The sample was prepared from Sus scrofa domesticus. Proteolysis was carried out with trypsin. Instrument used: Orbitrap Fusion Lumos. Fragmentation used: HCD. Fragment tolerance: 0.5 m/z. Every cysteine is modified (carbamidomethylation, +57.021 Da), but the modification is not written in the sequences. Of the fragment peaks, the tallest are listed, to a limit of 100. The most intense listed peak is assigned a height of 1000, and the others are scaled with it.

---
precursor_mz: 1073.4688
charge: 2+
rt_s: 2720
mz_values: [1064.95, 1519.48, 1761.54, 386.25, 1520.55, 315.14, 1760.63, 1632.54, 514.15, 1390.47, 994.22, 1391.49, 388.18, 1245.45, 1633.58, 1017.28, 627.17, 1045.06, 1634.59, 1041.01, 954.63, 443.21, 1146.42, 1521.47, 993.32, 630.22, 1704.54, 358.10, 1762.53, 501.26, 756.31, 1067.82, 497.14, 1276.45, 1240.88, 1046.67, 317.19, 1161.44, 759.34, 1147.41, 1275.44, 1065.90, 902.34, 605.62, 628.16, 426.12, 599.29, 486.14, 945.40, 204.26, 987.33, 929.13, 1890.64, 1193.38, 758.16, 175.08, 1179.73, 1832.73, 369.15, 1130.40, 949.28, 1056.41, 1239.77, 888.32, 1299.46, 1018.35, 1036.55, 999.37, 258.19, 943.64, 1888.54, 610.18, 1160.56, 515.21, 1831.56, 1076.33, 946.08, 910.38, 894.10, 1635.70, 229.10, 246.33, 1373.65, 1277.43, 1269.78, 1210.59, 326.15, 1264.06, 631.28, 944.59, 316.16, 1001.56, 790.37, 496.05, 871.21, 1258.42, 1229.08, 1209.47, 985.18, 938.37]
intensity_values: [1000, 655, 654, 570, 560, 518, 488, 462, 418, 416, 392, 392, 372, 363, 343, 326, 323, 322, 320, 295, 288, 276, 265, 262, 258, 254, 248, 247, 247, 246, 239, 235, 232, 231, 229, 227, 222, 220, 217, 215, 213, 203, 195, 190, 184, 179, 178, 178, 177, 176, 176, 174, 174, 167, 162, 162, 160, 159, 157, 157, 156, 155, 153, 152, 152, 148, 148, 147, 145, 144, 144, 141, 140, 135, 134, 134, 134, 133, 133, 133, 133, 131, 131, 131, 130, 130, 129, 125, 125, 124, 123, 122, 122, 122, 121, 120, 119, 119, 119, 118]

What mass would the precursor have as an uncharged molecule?
(m/z − 1.00728) × 2 = 2144.923 Da.

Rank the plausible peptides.
CPGAGALEDEEEEEELAAAR
Probability: 0.99

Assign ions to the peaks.
* 175.08 = y1
* 229.10 = y2-NH3
* 258.19 = b2
* 315.14 = b3
* 317.19 = y3
* 358.10 = a4
* 386.25 = b4
* 388.18 = y4
* 443.21 = b5
* 486.14 = a6
* 496.05 = b6-H2O
* 501.26 = y5
* 514.15 = b6
* 515.21 = b6 isotope
* 599.29 = a7
* 627.17 = b7
* 630.22 = y6
* 631.28 = y6 isotope
* 756.31 = b8
* 759.34 = y7
* 871.21 = b9
* 888.32 = y8
* 993.32 = y19++
* 999.37 = y9-H2O
* 1017.28 = y9
* 1018.35 = y9 isotope
* 1146.42 = y10
* 1147.41 = y10 isotope
* 1258.42 = b12
* 1275.44 = y11
* 1390.47 = y12
* 1391.49 = y12 isotope
* 1519.48 = y13
* 1520.55 = y13 isotope
* 1632.54 = y14
* 1633.58 = y14 isotope
* 1760.63 = y16
* 1761.54 = y16 isotope
* 1831.56 = y17
* 1832.73 = y17 isotope
* 1888.54 = y18

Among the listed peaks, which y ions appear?
y1, y3, y4, y5, y6, y7, y8, y9, y10, y11, y12, y13, y14, y16, y17, y18 and y19.

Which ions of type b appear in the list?
b2, b3, b4, b5, b6, b7, b8, b9 and b12.

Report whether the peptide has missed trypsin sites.
None present.

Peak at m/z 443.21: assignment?
The m/z 443.21 peak is b5, meaning the first 5 residues (CPGAG), charge 1+.